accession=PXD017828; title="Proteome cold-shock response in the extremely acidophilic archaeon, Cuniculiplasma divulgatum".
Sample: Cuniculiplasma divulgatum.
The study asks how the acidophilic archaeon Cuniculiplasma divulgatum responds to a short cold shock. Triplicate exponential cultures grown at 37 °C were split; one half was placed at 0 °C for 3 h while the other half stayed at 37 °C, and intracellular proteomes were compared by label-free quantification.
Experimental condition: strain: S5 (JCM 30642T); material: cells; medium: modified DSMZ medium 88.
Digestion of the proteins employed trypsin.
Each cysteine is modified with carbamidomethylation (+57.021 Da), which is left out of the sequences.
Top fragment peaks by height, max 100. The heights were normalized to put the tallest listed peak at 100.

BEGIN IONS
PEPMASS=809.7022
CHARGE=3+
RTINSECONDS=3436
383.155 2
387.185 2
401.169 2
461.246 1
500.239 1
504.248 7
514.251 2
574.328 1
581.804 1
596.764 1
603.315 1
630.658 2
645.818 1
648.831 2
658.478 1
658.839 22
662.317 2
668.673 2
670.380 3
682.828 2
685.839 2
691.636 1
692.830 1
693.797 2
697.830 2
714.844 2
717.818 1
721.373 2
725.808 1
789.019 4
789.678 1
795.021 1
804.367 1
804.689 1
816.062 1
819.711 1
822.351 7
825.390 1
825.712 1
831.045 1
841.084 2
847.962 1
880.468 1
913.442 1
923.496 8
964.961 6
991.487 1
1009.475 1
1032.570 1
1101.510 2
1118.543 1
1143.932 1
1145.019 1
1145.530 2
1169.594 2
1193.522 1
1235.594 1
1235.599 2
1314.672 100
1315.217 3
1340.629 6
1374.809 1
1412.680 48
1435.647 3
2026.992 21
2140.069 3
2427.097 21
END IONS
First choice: VMEACESALNSPFNSSEISQAR, low
Peak identities: y4+ at 461.246, y5+ at 574.328, y9+ at 991.487, y11+ at 1235.599, y7-NH3++ at 387.185, precursor+ at 2427.097